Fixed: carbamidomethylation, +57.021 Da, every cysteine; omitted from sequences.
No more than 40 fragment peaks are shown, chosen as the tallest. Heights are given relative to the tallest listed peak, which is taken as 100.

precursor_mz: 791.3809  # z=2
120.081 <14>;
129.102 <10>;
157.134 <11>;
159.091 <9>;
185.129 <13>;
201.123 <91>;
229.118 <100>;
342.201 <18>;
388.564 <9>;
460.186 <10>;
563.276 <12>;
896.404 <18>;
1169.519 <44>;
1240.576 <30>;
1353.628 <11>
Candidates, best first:
1) DLLASWDAFWTEK [highly likely, 90%]
Mass error: -2.4 ppm | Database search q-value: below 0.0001
Fragment assignments: y4 = 563.276, y7 +DAF = 896.404, y9 +SW = 1169.519, y10 +A = 1240.576, y11 +L = 1353.628, b2 +DL = 229.118, b3 +L = 342.201, y1-H2O = 129.102, a2 = 201.123, int LA-CO = 157.134, int LA = 185.129, immonium F = 120.081, immonium W = 159.091

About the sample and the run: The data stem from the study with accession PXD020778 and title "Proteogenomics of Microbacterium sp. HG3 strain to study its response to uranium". Source species: Microbacterium sp. Experimental condition: strain: HG3. Protease used: trypsin. Source instrument: Q Exactive HF.